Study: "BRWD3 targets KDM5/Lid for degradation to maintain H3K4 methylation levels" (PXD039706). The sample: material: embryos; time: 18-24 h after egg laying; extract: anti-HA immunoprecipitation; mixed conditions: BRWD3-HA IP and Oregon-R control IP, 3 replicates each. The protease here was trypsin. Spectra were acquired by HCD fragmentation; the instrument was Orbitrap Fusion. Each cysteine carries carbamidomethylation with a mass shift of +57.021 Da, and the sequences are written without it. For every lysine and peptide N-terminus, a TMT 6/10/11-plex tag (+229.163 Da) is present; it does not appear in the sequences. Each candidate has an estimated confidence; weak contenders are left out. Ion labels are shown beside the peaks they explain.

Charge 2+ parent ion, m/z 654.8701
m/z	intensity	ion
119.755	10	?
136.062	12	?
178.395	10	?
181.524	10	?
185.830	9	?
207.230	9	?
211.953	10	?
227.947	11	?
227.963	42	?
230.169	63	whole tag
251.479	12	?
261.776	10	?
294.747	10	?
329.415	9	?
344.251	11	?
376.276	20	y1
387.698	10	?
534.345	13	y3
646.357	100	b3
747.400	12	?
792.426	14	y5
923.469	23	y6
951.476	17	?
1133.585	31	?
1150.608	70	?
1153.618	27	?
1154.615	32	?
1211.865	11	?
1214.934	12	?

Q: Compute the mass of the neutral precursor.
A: The value is 1307.726 Da, the product of (m/z − 1.00728) and 2.

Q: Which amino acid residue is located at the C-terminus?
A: Lysine, i.e. K.

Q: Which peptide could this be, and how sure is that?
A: {"RMEEASK": 0.95}